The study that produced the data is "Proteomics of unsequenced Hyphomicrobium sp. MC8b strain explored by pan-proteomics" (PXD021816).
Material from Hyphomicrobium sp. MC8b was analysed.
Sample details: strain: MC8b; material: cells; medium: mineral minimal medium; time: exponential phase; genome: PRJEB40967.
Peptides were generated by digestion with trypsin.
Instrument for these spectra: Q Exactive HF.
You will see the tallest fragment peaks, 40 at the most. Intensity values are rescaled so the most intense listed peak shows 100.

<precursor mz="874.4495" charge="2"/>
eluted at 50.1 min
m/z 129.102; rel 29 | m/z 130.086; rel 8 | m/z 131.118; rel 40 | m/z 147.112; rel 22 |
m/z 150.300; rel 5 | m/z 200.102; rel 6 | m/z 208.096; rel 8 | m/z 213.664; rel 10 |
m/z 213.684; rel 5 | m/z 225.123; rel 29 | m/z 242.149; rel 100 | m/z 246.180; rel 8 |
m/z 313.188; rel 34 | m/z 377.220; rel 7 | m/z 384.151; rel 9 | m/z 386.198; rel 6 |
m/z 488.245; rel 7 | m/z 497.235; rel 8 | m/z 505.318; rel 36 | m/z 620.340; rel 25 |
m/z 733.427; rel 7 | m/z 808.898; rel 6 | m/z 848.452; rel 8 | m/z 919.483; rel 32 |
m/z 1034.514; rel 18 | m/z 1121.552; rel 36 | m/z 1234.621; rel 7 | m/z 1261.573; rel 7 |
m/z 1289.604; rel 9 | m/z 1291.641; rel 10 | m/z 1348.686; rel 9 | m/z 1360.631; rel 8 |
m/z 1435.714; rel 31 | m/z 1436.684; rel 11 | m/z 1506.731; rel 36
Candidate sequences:
- IQASGGLSDADIDKMVK [0.99]
Modified residues: none
Formula: C73H126N20O27S
Calculated monoisotopic mass: 1746.8822 Da
Mass error: +1.3 ppm
Protein: Chaperone protein DnaK (dnaK, A0A1I7NT71)
Position in protein: 497-513
Neutral mass: 1746.884 Da
Order not fixed by the main ion series: I1-Q2
Identified fragments:
147.112,y1
246.180,y2
377.220,y3
505.318,y4
620.340,y5
733.427,y6
848.452,y7
919.483,y8
1034.514,y9
1121.552,y10
1234.621,y11
1291.641,y12
1348.686,y13
1435.714,y14
1506.731,y15
242.149,b2
313.188,b3
129.102,y1-18
130.086,y1-17
808.898,y16-18^2
225.123,b2-17
497.235,b6-17
200.102,internal-QA